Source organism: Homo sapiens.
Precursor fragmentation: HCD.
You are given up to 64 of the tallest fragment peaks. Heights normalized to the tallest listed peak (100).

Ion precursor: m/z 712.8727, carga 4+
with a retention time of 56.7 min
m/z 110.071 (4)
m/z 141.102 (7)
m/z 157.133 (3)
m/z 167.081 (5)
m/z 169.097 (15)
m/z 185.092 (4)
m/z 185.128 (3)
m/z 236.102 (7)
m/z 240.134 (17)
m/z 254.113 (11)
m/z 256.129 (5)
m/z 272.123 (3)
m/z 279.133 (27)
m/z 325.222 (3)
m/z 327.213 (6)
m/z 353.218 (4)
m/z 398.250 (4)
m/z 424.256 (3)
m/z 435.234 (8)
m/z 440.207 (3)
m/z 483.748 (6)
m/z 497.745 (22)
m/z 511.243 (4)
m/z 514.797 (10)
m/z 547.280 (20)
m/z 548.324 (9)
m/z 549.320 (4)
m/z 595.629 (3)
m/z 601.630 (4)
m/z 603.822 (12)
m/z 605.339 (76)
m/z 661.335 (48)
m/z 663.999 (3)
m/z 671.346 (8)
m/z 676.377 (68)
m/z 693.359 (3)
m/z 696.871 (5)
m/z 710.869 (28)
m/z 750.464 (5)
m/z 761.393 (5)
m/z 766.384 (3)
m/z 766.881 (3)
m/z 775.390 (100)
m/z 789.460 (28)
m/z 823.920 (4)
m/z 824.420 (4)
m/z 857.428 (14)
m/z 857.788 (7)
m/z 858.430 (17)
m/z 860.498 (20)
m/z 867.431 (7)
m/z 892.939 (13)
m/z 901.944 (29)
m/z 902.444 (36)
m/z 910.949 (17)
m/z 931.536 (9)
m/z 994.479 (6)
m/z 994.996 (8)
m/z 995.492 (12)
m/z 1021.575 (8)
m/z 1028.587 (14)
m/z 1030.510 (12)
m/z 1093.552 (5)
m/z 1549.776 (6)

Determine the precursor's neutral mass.
2847.462 Da, obtained as 4 × (m/z − 1.00728).

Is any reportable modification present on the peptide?
No modification to report.

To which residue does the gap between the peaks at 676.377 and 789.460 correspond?
Gap of 113.083 observed, consistent with residue mass 113.084 for leucine or isoleucine (L/I).

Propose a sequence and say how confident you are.
RASEQVWHVLDVEPSSPAALAGLRPY, very high

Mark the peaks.
110.07 Imm-H, 141.10 PA-CO internal, 157.13 AL-CO internal, 167.08 PS-H2O internal, 169.10 PA internal, 185.09 PS internal, 185.13 AL internal, 240.13 PAA internal, 254.11 PSS-H2O internal, 256.13 SPA internal, 272.12 PSS internal, 279.13 y2, 327.21 GLR internal, 353.22 PAAL internal, 398.25 AGLR internal, 424.26 PAALA internal, 435.23 y3, 497.75 b8 2+, 514.80 y10 2+, 547.28 b9 2+, 548.32 y4, 603.82 b10 2+, 605.34 y5, 661.34 b11 2+, 671.35 b6, 676.38 y6, 710.87 b12 2+, 766.38 b13-H2O 2+, 766.88 b13-NH3 2+, 775.39 b13 2+, 789.46 y7, 823.92 b14 2+, 824.42 b14 2+ M+1, 857.43 b7, 858.43 b15-H2O 2+, 860.50 y8, 867.43 b15 2+, 901.94 b16-H2O 2+, 902.44 b16-H2O 2+ M+1, 910.95 b16 2+, 931.54 y9, 994.48 b8, 995.00 b18 2+, 995.49 b18 2+ M+1, 1028.59 y10, 1030.51 b19 2+, 1093.55 b9, 1549.78 b13

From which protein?
Golgi reassembly-stacking protein 1 (GORASP1, Q9BQQ3), residues 107 to 132.

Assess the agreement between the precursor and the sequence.
By calculation the m/z is 712.8740, which means an error of -1.8 ppm.

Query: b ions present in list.
b6, b7, b8, b9, b10, b11, b12, b13, b14, b15, b16, b18 and b19.

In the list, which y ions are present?
y2, y3, y4, y5, y6, y7, y8, y9 and y10.